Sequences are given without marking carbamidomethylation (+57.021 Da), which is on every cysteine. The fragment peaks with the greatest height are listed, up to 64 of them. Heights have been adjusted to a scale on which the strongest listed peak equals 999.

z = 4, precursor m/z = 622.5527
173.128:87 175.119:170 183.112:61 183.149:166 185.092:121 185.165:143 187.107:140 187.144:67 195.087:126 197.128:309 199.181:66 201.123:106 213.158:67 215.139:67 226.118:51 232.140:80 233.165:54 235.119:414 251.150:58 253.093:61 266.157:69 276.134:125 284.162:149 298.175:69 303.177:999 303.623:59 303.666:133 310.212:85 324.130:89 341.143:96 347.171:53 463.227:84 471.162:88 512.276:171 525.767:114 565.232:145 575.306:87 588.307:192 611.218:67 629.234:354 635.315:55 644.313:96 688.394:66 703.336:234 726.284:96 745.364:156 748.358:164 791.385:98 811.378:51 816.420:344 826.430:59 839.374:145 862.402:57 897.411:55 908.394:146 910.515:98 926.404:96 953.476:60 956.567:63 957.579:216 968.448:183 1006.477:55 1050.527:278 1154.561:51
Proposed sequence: SAM[Oxidation]AHDPISPVLSDPHLDAVDQR (confidence 99%)
Calculated mass: 2486.1860 Da
Precursor mass error: -1.7 ppm
Share of listed intensity explained: 48%
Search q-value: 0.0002
Precursor neutral mass: 2486.182 Da
Order not shown by the fragments: S1-D6, P10-D14, A19-D21
Ion assignments:
173.128 87 unknown
175.119 170 y1
183.112 61 unknown
183.149 166 unknown
185.092 121 unknown
185.165 143 unknown
187.107 140 unknown
187.144 67 unknown
195.087 126 unknown
197.128 309 unknown
199.181 66 unknown
201.123 106 unknown
213.158 67 unknown
215.139 67 unknown
226.118 51 unknown
232.140 80 unknown
233.165 54 unknown
235.119 414 unknown
251.150 58 unknown
253.093 61 unknown
266.157 69 unknown
276.134 125 unknown
284.162 149 internal-SPV
298.175 69 internal-PIS
303.177 999 y2
303.623 59 unknown
303.666 133 unknown
310.212 85 internal-PVL
324.130 89 internal-AHD
341.143 96 unknown
347.171 53 unknown
463.227 84 internal-HDPI
471.162 88 internal-M[Oxidation]AHD
512.276 171 unknown
525.767 114 y9++
565.232 145 b6-CH4SO
575.306 87 unknown
588.307 192 y5
611.218 67 b6-H2O
629.234 354 b6
635.315 55 unknown
644.313 96 unknown
688.394 66 unknown
703.336 234 y6
726.284 96 b7
745.364 156 unknown
748.358 164 unknown
791.385 98 unknown
811.378 51 a8
816.420 344 y7
826.430 59 unknown
839.374 145 b8
862.402 57 b9-CH4SO
897.411 55 unknown
908.394 146 b9-H2O
910.515 98 unknown
926.404 96 b9
953.476 60 y8
956.567 63 unknown
957.579 216 unknown
968.448 183 unknown
1006.477 55 unknown
1050.527 278 y9
1154.561 51 unknown

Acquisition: Species listed for the study: Caenorhabditis elegans and Homo sapiens. enzyme=trypsin. Acquisition: HCD on Q Exactive HF.